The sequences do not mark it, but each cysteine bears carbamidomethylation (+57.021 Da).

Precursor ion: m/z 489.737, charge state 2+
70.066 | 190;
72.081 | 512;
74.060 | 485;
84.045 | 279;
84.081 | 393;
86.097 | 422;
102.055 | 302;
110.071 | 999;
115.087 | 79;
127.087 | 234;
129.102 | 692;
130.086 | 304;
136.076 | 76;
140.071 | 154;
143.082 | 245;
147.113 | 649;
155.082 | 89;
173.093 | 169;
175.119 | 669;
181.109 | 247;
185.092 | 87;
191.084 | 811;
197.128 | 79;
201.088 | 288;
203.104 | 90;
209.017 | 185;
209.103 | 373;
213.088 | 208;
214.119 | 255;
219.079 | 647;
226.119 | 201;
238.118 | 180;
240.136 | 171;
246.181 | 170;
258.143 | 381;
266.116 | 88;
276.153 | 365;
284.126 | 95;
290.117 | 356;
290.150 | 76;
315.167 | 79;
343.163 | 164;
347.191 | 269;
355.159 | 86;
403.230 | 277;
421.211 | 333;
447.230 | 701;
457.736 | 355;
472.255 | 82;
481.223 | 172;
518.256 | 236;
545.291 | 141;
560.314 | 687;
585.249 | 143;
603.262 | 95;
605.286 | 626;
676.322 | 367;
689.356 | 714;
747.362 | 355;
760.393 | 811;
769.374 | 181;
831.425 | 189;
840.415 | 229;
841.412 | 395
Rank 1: M[Oxidation]AAELGNTR
How sure: 0.99
Mods: oxidation on M1
Elemental formula: C38H67N13O15S
Protein's organism: Amycolatopsis mediterranei
Assigned peaks:
immonium T 74.060
immonium E-H2O 84.045
immonium L/I 86.097
immonium E 102.055
b_2-CH4SO 155.082
y_1 175.119
a_2 191.084
b_2 219.079
b_3-CH4SO 226.119
b_3 290.117
b_4-CH4SO 355.159
y_4 447.230
precursor-CH4SO^2 457.736
precursor-NH3^2 481.223
y_5 560.314
y_6 689.356
y_7 760.393
y_8 831.425
Apparently also in the isolation window: ETAASDIDR (2+), giving y_3 403.230, y_4 518.256, y_5 605.286, y_6 676.322, y_7 747.362

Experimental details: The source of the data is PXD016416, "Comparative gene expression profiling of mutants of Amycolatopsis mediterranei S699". Derived from Amycolatopsis mediterranei S699. Sample details: material: cells. Enzyme: trypsin. The mass spectrometer used for acquisition was Q Exactive.